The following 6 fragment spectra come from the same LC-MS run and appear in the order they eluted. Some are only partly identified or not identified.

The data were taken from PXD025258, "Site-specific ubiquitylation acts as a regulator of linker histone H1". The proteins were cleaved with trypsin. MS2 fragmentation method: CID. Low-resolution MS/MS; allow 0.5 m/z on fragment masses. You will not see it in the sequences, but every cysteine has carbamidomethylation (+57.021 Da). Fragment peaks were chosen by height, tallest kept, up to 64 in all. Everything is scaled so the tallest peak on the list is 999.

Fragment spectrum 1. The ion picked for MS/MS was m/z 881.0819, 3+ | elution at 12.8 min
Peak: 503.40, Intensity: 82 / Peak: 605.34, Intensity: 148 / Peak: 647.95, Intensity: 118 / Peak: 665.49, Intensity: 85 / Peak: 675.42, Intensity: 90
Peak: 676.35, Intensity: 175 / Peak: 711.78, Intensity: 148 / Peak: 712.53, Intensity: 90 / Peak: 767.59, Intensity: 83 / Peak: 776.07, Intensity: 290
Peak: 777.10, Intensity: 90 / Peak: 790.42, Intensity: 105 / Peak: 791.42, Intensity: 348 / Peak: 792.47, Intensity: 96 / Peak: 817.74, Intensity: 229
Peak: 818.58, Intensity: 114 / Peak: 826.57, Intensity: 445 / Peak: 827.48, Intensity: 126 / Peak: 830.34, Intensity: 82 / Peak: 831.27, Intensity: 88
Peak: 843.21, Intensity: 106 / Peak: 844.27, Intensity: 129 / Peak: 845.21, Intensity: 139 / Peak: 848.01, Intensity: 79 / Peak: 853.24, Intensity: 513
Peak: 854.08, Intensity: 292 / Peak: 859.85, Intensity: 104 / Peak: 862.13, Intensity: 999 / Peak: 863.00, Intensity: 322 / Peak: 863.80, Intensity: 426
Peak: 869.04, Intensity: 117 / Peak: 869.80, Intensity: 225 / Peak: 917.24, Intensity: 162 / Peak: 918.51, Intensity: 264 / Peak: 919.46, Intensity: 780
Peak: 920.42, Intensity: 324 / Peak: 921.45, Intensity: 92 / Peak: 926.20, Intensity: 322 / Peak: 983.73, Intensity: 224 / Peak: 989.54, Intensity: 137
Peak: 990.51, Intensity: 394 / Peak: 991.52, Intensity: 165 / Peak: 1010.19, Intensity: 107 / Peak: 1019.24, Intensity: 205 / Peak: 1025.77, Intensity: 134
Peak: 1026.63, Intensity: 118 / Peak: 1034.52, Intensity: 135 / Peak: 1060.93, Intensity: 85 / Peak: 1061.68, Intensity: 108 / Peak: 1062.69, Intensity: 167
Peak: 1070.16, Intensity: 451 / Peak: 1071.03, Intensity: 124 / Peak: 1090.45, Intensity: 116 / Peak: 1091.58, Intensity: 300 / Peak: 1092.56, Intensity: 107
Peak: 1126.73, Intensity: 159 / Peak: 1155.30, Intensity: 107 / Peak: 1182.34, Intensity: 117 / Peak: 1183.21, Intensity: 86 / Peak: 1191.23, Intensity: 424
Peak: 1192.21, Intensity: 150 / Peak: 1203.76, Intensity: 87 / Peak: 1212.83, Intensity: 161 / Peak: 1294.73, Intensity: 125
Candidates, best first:
1. LM[Oxidation]EIAQQQHAQQQTAGADASANN[Deamidated]AK	tentative, 55%
2. LM[Oxidation]EIAQQQHAQQQTAGADASAN[Deamidated]NAK	tentative, 40%
Ions assigned for the first candidate:
Peak: 503.40, Intensity: 82 b4 / Peak: 605.34, Intensity: 148 y6 / Peak: 647.95, Intensity: 118 ? / Peak: 665.49, Intensity: 85 ? / Peak: 675.42, Intensity: 90 ?
Peak: 676.35, Intensity: 175 y7 / Peak: 711.78, Intensity: 148 ? / Peak: 712.53, Intensity: 90 ? / Peak: 767.59, Intensity: 83 ? / Peak: 776.07, Intensity: 290 b13^2+
Peak: 777.10, Intensity: 90 ? / Peak: 790.42, Intensity: 105 ? / Peak: 791.42, Intensity: 348 y8 / Peak: 792.47, Intensity: 96 y8 M+1 / Peak: 817.74, Intensity: 229 ?
Peak: 818.58, Intensity: 114 ? / Peak: 826.57, Intensity: 445 b14^2+ / Peak: 827.48, Intensity: 126 ? / Peak: 830.34, Intensity: 82 ? / Peak: 831.27, Intensity: 88 ?
Peak: 843.21, Intensity: 106 ? / Peak: 844.27, Intensity: 129 ? / Peak: 845.21, Intensity: 139 ? / Peak: 848.01, Intensity: 79 ? / Peak: 853.24, Intensity: 513 ?
Peak: 854.08, Intensity: 292 ? / Peak: 859.85, Intensity: 104 ? / Peak: 862.13, Intensity: 999 b15^2+ / Peak: 863.00, Intensity: 322 ? / Peak: 863.80, Intensity: 426 ?
Peak: 869.04, Intensity: 117 ? / Peak: 869.80, Intensity: 225 ? / Peak: 917.24, Intensity: 162 ? / Peak: 918.51, Intensity: 264 ? / Peak: 919.46, Intensity: 780 y10
Peak: 920.42, Intensity: 324 y10 M+1 / Peak: 921.45, Intensity: 92 ? / Peak: 926.20, Intensity: 322 b17^2+ / Peak: 983.73, Intensity: 224 b18^2+ / Peak: 989.54, Intensity: 137 ?
Peak: 990.51, Intensity: 394 y11 / Peak: 991.52, Intensity: 165 y11 M+1 / Peak: 1010.19, Intensity: 107 b19-H2O^2+ / Peak: 1019.24, Intensity: 205 b19^2+ / Peak: 1025.77, Intensity: 134 ?
Peak: 1026.63, Intensity: 118 ? / Peak: 1034.52, Intensity: 135 y20^2+ / Peak: 1060.93, Intensity: 85 ? / Peak: 1061.68, Intensity: 108 ? / Peak: 1062.69, Intensity: 167 b20^2+
Peak: 1070.16, Intensity: 451 y21^2+ / Peak: 1071.03, Intensity: 124 ? / Peak: 1090.45, Intensity: 116 ? / Peak: 1091.58, Intensity: 300 y12 / Peak: 1092.56, Intensity: 107 y12 M+1
Peak: 1126.73, Intensity: 159 y22^2+ / Peak: 1155.30, Intensity: 107 b22^2+ / Peak: 1182.34, Intensity: 117 ? / Peak: 1183.21, Intensity: 86 ? / Peak: 1191.23, Intensity: 424 y23^2+
Peak: 1192.21, Intensity: 150 ? / Peak: 1203.76, Intensity: 87 b23-H2O^2+ / Peak: 1212.83, Intensity: 161 b23^2+ / Peak: 1294.73, Intensity: 125 b11

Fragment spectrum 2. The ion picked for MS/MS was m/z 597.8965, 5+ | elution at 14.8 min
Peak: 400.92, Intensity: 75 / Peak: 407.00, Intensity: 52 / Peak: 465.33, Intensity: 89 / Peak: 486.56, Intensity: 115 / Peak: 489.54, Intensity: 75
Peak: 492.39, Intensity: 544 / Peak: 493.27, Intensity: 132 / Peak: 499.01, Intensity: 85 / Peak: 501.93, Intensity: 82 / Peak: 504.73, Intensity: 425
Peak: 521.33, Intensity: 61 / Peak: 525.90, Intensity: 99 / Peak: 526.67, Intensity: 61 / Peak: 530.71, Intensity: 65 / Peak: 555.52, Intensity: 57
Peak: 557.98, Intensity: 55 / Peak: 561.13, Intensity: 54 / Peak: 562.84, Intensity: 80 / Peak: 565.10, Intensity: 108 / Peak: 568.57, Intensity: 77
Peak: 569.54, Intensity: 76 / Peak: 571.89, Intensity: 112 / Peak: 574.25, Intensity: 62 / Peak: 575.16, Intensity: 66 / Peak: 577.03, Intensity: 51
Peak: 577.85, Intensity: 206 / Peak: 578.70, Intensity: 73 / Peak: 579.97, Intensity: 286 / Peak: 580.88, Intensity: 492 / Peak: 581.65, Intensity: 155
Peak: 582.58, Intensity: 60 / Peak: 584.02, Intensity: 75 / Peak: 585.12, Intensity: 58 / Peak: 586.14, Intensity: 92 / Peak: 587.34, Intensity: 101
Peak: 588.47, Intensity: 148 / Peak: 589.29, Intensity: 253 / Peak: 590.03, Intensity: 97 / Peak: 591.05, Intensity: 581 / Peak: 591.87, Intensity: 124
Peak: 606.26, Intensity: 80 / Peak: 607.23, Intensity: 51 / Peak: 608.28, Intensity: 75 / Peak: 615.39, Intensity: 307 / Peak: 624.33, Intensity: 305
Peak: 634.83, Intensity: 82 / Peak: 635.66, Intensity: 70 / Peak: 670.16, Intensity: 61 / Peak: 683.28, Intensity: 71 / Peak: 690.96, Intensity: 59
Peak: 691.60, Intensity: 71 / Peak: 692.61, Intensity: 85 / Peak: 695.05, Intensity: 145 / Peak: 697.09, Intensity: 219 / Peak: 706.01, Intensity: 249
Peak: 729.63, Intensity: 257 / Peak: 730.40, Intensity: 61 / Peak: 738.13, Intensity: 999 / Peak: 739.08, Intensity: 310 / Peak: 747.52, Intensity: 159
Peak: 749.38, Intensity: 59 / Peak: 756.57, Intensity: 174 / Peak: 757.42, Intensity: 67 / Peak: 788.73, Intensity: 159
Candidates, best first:
1. HAVIHNQSN[Deamidated]GSTYTPLQHIHNGQGAFR	tentative, 50%
2. HAVIHN[Deamidated]QSNGSTYTPLQHIHNGQGAFR	speculative, 10%
3. HAVIHNQ[Deamidated]SNGSTYTPLQHIHNGQGAFR	speculative, 5%
Ions assigned for the first candidate:
Peak: 400.92, Intensity: 75 ? / Peak: 407.00, Intensity: 52 ? / Peak: 465.33, Intensity: 89 ? / Peak: 486.56, Intensity: 115 ? / Peak: 489.54, Intensity: 75 ?
Peak: 492.39, Intensity: 544 y13^3+ / Peak: 493.27, Intensity: 132 ? / Peak: 499.01, Intensity: 85 ? / Peak: 501.93, Intensity: 82 b9^2+ / Peak: 504.73, Intensity: 425 b14^3+
Peak: 521.33, Intensity: 61 ? / Peak: 525.90, Intensity: 99 ? / Peak: 526.67, Intensity: 61 ? / Peak: 530.71, Intensity: 65 ? / Peak: 555.52, Intensity: 57 ?
Peak: 557.98, Intensity: 55 ? / Peak: 561.13, Intensity: 54 ? / Peak: 562.84, Intensity: 80 ? / Peak: 565.10, Intensity: 108 ? / Peak: 568.57, Intensity: 77 ?
Peak: 569.54, Intensity: 76 ? / Peak: 571.89, Intensity: 112 ? / Peak: 574.25, Intensity: 62 ? / Peak: 575.16, Intensity: 66 ? / Peak: 577.03, Intensity: 51 ?
Peak: 577.85, Intensity: 206 ? / Peak: 578.70, Intensity: 73 ? / Peak: 579.97, Intensity: 286 ? / Peak: 580.88, Intensity: 492 ? / Peak: 581.65, Intensity: 155 ?
Peak: 582.58, Intensity: 60 ? / Peak: 584.02, Intensity: 75 ? / Peak: 585.12, Intensity: 58 ? / Peak: 586.14, Intensity: 92 ? / Peak: 587.34, Intensity: 101 ?
Peak: 588.47, Intensity: 148 ? / Peak: 589.29, Intensity: 253 ? / Peak: 590.03, Intensity: 97 ? / Peak: 591.05, Intensity: 581 ? / Peak: 591.87, Intensity: 124 ?
Peak: 606.26, Intensity: 80 ? / Peak: 607.23, Intensity: 51 ? / Peak: 608.28, Intensity: 75 ? / Peak: 615.39, Intensity: 307 ? / Peak: 624.33, Intensity: 305 b12^2+
Peak: 634.83, Intensity: 82 ? / Peak: 635.66, Intensity: 70 ? / Peak: 670.16, Intensity: 61 ? / Peak: 683.28, Intensity: 71 ? / Peak: 690.96, Intensity: 59 ?
Peak: 691.60, Intensity: 71 ? / Peak: 692.61, Intensity: 85 ? / Peak: 695.05, Intensity: 145 ? / Peak: 697.09, Intensity: 219 ? / Peak: 706.01, Intensity: 249 b13^2+
Peak: 729.63, Intensity: 257 ? / Peak: 730.40, Intensity: 61 ? / Peak: 738.13, Intensity: 999 y13^2+ / Peak: 739.08, Intensity: 310 ? / Peak: 747.52, Intensity: 159 ?
Peak: 749.38, Intensity: 59 y7 / Peak: 756.57, Intensity: 174 b14^2+ / Peak: 757.42, Intensity: 67 ? / Peak: 788.73, Intensity: 159 y14^2+

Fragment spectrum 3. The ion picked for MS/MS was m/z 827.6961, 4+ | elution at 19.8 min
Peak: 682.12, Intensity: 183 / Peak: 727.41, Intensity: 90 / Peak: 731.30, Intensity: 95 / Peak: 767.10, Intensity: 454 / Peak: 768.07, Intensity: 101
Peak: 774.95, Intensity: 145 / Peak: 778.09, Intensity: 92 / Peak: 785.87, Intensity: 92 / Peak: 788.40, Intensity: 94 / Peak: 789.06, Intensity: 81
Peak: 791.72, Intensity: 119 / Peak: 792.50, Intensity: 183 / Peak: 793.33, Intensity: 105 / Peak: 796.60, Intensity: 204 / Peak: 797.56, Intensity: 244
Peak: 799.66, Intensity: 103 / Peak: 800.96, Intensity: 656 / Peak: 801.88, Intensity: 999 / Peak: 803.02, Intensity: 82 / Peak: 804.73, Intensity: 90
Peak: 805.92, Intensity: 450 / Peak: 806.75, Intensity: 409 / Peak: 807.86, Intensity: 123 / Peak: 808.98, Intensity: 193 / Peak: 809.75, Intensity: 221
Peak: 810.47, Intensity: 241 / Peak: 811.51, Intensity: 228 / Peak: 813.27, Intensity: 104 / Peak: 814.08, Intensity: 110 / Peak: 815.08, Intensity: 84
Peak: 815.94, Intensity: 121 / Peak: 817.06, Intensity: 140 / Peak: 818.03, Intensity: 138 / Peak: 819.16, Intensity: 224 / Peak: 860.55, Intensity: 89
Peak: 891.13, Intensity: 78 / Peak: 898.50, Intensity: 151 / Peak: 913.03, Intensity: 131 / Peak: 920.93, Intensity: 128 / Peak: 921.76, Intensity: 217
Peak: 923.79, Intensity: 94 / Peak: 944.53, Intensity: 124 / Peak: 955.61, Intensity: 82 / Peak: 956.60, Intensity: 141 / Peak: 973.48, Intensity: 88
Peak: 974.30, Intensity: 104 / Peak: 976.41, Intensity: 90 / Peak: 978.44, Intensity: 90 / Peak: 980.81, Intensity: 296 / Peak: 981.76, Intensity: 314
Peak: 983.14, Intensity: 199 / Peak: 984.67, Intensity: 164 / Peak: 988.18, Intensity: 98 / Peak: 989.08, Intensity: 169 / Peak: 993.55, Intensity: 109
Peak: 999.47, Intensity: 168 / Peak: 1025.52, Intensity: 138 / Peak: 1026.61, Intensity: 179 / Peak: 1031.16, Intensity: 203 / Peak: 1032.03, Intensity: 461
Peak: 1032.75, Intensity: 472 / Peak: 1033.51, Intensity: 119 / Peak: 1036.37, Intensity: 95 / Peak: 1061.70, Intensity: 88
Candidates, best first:
1. VIVELQTHTPLTQWQPLHIHHAASHVTGR via the M+1 peak	tentative, 50%
Ions assigned:
Peak: 682.12, Intensity: 183 ? / Peak: 727.41, Intensity: 90 y7 / Peak: 731.30, Intensity: 95 ? / Peak: 767.10, Intensity: 454 y14^2+ / Peak: 768.07, Intensity: 101 ?
Peak: 774.95, Intensity: 145 ? / Peak: 778.09, Intensity: 92 ? / Peak: 785.87, Intensity: 92 ? / Peak: 788.40, Intensity: 94 ? / Peak: 789.06, Intensity: 81 ?
Peak: 791.72, Intensity: 119 ? / Peak: 792.50, Intensity: 183 ? / Peak: 793.33, Intensity: 105 ? / Peak: 796.60, Intensity: 204 ? / Peak: 797.56, Intensity: 244 ?
Peak: 799.66, Intensity: 103 ? / Peak: 800.96, Intensity: 656 ? / Peak: 801.88, Intensity: 999 ? / Peak: 803.02, Intensity: 82 ? / Peak: 804.73, Intensity: 90 ?
Peak: 805.92, Intensity: 450 ? / Peak: 806.75, Intensity: 409 ? / Peak: 807.86, Intensity: 123 ? / Peak: 808.98, Intensity: 193 ? / Peak: 809.75, Intensity: 221 ?
Peak: 810.47, Intensity: 241 ? / Peak: 811.51, Intensity: 228 ? / Peak: 813.27, Intensity: 104 ? / Peak: 814.08, Intensity: 110 ? / Peak: 815.08, Intensity: 84 ?
Peak: 815.94, Intensity: 121 ? / Peak: 817.06, Intensity: 140 ? / Peak: 818.03, Intensity: 138 ? / Peak: 819.16, Intensity: 224 ? / Peak: 860.55, Intensity: 89 ?
Peak: 891.13, Intensity: 78 ? / Peak: 898.50, Intensity: 151 ? / Peak: 913.03, Intensity: 131 ? / Peak: 920.93, Intensity: 128 ? / Peak: 921.76, Intensity: 217 ?
Peak: 923.79, Intensity: 94 ? / Peak: 944.53, Intensity: 124 ? / Peak: 955.61, Intensity: 82 ? / Peak: 956.60, Intensity: 141 ? / Peak: 973.48, Intensity: 88 ?
Peak: 974.30, Intensity: 104 ? / Peak: 976.41, Intensity: 90 ? / Peak: 978.44, Intensity: 90 ? / Peak: 980.81, Intensity: 296 ? / Peak: 981.76, Intensity: 314 ?
Peak: 983.14, Intensity: 199 ? / Peak: 984.67, Intensity: 164 ? / Peak: 988.18, Intensity: 98 y17^2+ / Peak: 989.08, Intensity: 169 ? / Peak: 993.55, Intensity: 109 ?
Peak: 999.47, Intensity: 168 ? / Peak: 1025.52, Intensity: 138 ? / Peak: 1026.61, Intensity: 179 ? / Peak: 1031.16, Intensity: 203 ? / Peak: 1032.03, Intensity: 461 ?
Peak: 1032.75, Intensity: 472 ? / Peak: 1033.51, Intensity: 119 ? / Peak: 1036.37, Intensity: 95 ? / Peak: 1061.70, Intensity: 88 b18^2+

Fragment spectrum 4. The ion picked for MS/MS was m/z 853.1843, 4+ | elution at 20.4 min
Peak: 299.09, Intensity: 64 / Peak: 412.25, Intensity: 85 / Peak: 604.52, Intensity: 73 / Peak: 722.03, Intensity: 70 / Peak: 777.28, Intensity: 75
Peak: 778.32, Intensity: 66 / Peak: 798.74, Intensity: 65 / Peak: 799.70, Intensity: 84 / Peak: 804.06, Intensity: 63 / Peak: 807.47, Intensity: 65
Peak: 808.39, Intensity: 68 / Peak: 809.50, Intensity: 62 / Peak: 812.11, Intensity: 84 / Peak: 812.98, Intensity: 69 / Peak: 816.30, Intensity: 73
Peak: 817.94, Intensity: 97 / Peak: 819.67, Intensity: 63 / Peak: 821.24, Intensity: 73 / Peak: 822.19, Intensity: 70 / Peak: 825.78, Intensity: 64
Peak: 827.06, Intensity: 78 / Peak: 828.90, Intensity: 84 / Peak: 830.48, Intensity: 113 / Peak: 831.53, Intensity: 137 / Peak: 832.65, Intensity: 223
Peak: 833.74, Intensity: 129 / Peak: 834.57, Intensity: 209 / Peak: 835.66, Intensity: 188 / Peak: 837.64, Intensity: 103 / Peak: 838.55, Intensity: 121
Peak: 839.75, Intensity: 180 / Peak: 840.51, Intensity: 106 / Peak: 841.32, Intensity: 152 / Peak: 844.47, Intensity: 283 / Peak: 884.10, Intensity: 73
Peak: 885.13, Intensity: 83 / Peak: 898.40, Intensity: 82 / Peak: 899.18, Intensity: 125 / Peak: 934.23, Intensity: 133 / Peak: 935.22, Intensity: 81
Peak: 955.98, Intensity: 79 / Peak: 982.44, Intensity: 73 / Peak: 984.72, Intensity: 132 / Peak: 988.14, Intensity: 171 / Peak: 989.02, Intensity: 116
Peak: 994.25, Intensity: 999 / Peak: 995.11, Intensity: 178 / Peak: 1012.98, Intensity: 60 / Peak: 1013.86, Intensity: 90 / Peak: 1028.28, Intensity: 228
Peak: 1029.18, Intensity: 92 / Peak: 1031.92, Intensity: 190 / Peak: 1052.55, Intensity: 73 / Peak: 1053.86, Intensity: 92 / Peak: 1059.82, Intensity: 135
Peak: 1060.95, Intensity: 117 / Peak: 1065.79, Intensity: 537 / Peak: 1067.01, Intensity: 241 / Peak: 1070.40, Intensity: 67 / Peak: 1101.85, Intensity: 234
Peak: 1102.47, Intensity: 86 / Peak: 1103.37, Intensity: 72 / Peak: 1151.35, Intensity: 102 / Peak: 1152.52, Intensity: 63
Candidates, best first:
1. NTTIPTKHSQVFSTAEDNQSAVTIHVLQGER via the M+1 peak	fair, 80%
Ions assigned:
Peak: 299.09, Intensity: 64 b3-H2O / Peak: 412.25, Intensity: 85 b4-H2O / Peak: 604.52, Intensity: 73 b11^2+ / Peak: 722.03, Intensity: 70 ? / Peak: 777.28, Intensity: 75 ?
Peak: 778.32, Intensity: 66 ? / Peak: 798.74, Intensity: 65 ? / Peak: 799.70, Intensity: 84 ? / Peak: 804.06, Intensity: 63 ? / Peak: 807.47, Intensity: 65 b15^2+
Peak: 808.39, Intensity: 68 ? / Peak: 809.50, Intensity: 62 ? / Peak: 812.11, Intensity: 84 ? / Peak: 812.98, Intensity: 69 ? / Peak: 816.30, Intensity: 73 ?
Peak: 817.94, Intensity: 97 ? / Peak: 819.67, Intensity: 63 ? / Peak: 821.24, Intensity: 73 ? / Peak: 822.19, Intensity: 70 ? / Peak: 825.78, Intensity: 64 ?
Peak: 827.06, Intensity: 78 ? / Peak: 828.90, Intensity: 84 ? / Peak: 830.48, Intensity: 113 ? / Peak: 831.53, Intensity: 137 ? / Peak: 832.65, Intensity: 223 ?
Peak: 833.74, Intensity: 129 ? / Peak: 834.57, Intensity: 209 ? / Peak: 835.66, Intensity: 188 ? / Peak: 837.64, Intensity: 103 ? / Peak: 838.55, Intensity: 121 y7
Peak: 839.75, Intensity: 180 y23^3+ / Peak: 840.51, Intensity: 106 ? / Peak: 841.32, Intensity: 152 ? / Peak: 844.47, Intensity: 283 ? / Peak: 884.10, Intensity: 73 ?
Peak: 885.13, Intensity: 83 ? / Peak: 898.40, Intensity: 82 y16^2+ / Peak: 899.18, Intensity: 125 ? / Peak: 934.23, Intensity: 133 y17^2+ / Peak: 935.22, Intensity: 81 ?
Peak: 955.98, Intensity: 79 ? / Peak: 982.44, Intensity: 73 ? / Peak: 984.72, Intensity: 132 y18^2+ / Peak: 988.14, Intensity: 171 ? / Peak: 989.02, Intensity: 116 ?
Peak: 994.25, Intensity: 999 y27^3+ / Peak: 995.11, Intensity: 178 ? / Peak: 1012.98, Intensity: 60 ? / Peak: 1013.86, Intensity: 90 ? / Peak: 1028.28, Intensity: 228 y19^2+
Peak: 1029.18, Intensity: 92 ? / Peak: 1031.92, Intensity: 190 ? / Peak: 1052.55, Intensity: 73 y9 / Peak: 1053.86, Intensity: 92 ? / Peak: 1059.82, Intensity: 135 ?
Peak: 1060.95, Intensity: 117 ? / Peak: 1065.79, Intensity: 537 ? / Peak: 1067.01, Intensity: 241 ? / Peak: 1070.40, Intensity: 67 ? / Peak: 1101.85, Intensity: 234 y20^2+
Peak: 1102.47, Intensity: 86 ? / Peak: 1103.37, Intensity: 72 ? / Peak: 1151.35, Intensity: 102 y21^2+ / Peak: 1152.52, Intensity: 63 ?

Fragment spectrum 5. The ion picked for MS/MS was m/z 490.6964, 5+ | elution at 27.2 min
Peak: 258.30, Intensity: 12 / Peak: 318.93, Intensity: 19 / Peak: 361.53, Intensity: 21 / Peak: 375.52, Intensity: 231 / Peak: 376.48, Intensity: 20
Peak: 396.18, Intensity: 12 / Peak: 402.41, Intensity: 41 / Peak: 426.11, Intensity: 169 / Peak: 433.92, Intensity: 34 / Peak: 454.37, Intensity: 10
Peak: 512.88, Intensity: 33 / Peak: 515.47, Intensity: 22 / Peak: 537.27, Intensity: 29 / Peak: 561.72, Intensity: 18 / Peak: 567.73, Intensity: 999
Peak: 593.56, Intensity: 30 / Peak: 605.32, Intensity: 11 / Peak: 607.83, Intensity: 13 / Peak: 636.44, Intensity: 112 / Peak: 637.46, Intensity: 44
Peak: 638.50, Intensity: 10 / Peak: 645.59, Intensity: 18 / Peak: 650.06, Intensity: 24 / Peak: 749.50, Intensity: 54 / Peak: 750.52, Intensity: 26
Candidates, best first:
1. VRPVALIPSSIPHEVPQILINR via the M+1 peak	good, 90%
Ions assigned:
Peak: 258.30, Intensity: 12 ? / Peak: 318.93, Intensity: 19 ? / Peak: 361.53, Intensity: 21 ? / Peak: 375.52, Intensity: 231 b7^2+ / Peak: 376.48, Intensity: 20 ?
Peak: 396.18, Intensity: 12 ? / Peak: 402.41, Intensity: 41 y3 / Peak: 426.11, Intensity: 169 ? / Peak: 433.92, Intensity: 34 ? / Peak: 454.37, Intensity: 10 ?
Peak: 512.88, Intensity: 33 ? / Peak: 515.47, Intensity: 22 y4 / Peak: 537.27, Intensity: 29 ? / Peak: 561.72, Intensity: 18 ? / Peak: 567.73, Intensity: 999 b11^2+ or y15^3+
Peak: 593.56, Intensity: 30 ? / Peak: 605.32, Intensity: 11 ? / Peak: 607.83, Intensity: 13 ? / Peak: 636.44, Intensity: 112 b6 / Peak: 637.46, Intensity: 44 b6 M+1
Peak: 638.50, Intensity: 10 ? / Peak: 645.59, Intensity: 18 ? / Peak: 650.06, Intensity: 24 ? / Peak: 749.50, Intensity: 54 ? / Peak: 750.52, Intensity: 26 ?

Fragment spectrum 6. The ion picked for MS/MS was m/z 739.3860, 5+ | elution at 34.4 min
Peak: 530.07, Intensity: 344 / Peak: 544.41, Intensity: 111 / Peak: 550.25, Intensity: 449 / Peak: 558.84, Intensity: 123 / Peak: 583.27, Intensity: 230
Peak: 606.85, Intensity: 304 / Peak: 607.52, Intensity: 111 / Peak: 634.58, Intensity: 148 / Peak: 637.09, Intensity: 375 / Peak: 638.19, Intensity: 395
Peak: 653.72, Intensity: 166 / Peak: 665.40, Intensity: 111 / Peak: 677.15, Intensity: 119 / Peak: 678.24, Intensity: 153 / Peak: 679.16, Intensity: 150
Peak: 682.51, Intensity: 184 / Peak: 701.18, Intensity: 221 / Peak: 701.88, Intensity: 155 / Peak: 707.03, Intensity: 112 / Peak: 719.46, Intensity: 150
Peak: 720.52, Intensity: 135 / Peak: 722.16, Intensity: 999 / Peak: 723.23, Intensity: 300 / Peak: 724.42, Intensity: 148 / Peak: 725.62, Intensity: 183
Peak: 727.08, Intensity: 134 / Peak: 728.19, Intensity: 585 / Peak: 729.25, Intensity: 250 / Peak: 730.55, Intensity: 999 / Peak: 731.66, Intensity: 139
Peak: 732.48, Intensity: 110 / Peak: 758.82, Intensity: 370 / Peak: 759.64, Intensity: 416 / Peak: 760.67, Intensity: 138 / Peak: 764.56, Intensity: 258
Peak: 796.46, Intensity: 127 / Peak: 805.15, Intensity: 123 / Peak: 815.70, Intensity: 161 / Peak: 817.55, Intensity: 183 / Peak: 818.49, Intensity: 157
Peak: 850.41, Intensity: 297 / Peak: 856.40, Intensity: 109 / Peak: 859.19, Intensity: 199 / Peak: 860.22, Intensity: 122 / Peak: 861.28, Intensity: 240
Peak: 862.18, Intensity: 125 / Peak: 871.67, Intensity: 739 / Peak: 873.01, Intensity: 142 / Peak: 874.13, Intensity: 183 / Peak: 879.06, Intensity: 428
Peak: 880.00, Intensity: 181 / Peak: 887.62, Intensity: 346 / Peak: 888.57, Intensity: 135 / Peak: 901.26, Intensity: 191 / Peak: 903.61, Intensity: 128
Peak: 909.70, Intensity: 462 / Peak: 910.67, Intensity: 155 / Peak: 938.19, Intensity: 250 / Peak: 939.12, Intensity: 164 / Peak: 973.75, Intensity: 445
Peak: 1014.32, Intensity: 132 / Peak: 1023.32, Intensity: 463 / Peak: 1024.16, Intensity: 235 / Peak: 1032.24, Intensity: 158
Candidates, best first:
1. RNHSHLWKPLLHEVATGSLDEGVDALSYLAHAR	good, 90%
Ions assigned:
Peak: 530.07, Intensity: 344 ? / Peak: 544.41, Intensity: 111 ? / Peak: 550.25, Intensity: 449 ? / Peak: 558.84, Intensity: 123 ? / Peak: 583.27, Intensity: 230 ?
Peak: 606.85, Intensity: 304 ? / Peak: 607.52, Intensity: 111 ? / Peak: 634.58, Intensity: 148 ? / Peak: 637.09, Intensity: 375 y12^2+ / Peak: 638.19, Intensity: 395 ?
Peak: 653.72, Intensity: 166 ? / Peak: 665.40, Intensity: 111 ? / Peak: 677.15, Intensity: 119 ? / Peak: 678.24, Intensity: 153 ? / Peak: 679.16, Intensity: 150 ?
Peak: 682.51, Intensity: 184 ? / Peak: 701.18, Intensity: 221 ? / Peak: 701.88, Intensity: 155 ? / Peak: 707.03, Intensity: 112 ? / Peak: 719.46, Intensity: 150 ?
Peak: 720.52, Intensity: 135 ? / Peak: 722.16, Intensity: 999 ? / Peak: 723.23, Intensity: 300 ? / Peak: 724.42, Intensity: 148 ? / Peak: 725.62, Intensity: 183 ?
Peak: 727.08, Intensity: 134 ? / Peak: 728.19, Intensity: 585 ? / Peak: 729.25, Intensity: 250 ? / Peak: 730.55, Intensity: 999 y6 / Peak: 731.66, Intensity: 139 y6 M+1
Peak: 732.48, Intensity: 110 ? / Peak: 758.82, Intensity: 370 ? / Peak: 759.64, Intensity: 416 ? / Peak: 760.67, Intensity: 138 ? / Peak: 764.56, Intensity: 258 ?
Peak: 796.46, Intensity: 127 ? / Peak: 805.15, Intensity: 123 ? / Peak: 815.70, Intensity: 161 ? / Peak: 817.55, Intensity: 183 y7 / Peak: 818.49, Intensity: 157 ?
Peak: 850.41, Intensity: 297 ? / Peak: 856.40, Intensity: 109 ? / Peak: 859.19, Intensity: 199 y16^2+ / Peak: 860.22, Intensity: 122 ? / Peak: 861.28, Intensity: 240 ?
Peak: 862.18, Intensity: 125 ? / Peak: 871.67, Intensity: 739 ? / Peak: 873.01, Intensity: 142 ? / Peak: 874.13, Intensity: 183 ? / Peak: 879.06, Intensity: 428 ?
Peak: 880.00, Intensity: 181 ? / Peak: 887.62, Intensity: 346 y17^2+ / Peak: 888.57, Intensity: 135 ? / Peak: 901.26, Intensity: 191 ? / Peak: 903.61, Intensity: 128 ?
Peak: 909.70, Intensity: 462 ? / Peak: 910.67, Intensity: 155 ? / Peak: 938.19, Intensity: 250 y18^2+ / Peak: 939.12, Intensity: 164 ? / Peak: 973.75, Intensity: 445 y19^2+
Peak: 1014.32, Intensity: 132 ? / Peak: 1023.32, Intensity: 463 y20^2+ / Peak: 1024.16, Intensity: 235 ? / Peak: 1032.24, Intensity: 158 ?